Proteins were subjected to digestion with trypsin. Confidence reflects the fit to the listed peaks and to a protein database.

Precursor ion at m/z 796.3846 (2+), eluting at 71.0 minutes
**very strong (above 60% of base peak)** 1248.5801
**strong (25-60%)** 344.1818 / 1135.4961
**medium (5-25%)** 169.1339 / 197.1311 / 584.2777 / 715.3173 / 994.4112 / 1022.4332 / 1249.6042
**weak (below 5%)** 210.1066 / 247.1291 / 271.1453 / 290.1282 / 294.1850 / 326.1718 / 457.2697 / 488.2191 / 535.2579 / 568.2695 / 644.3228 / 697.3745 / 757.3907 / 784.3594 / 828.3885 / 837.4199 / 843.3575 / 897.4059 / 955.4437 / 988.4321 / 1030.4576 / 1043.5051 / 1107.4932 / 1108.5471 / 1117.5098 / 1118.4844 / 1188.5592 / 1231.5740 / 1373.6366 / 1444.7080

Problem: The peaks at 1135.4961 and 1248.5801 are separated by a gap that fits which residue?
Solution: Difference 113.0840, in line with leucine or isoleucine (L/I) (residue mass 113.0841).

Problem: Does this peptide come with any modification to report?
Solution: Yes. Reportable: carbamidomethylation on C8.

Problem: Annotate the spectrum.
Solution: y2+ +VE 247.1291, y3+ +P 344.1818, y4+ +I 457.2697, b6+ 697.3745, b8+ +MC[Carbamidomethyl] 988.4321, b9+ +F 1135.4961, b10+ +I 1248.5801, b12+ +PV 1444.7080, y3-H2O+ 326.1718, b9-H2O+ 1117.5098, b9-NH3+ 1118.4844, b10-NH3+ 1231.5740, internal PPNFQ 584.2777, internal PPNFQM 715.3173

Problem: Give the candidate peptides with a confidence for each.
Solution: IPPNFQMC[Carbamidomethyl]FIPVE, high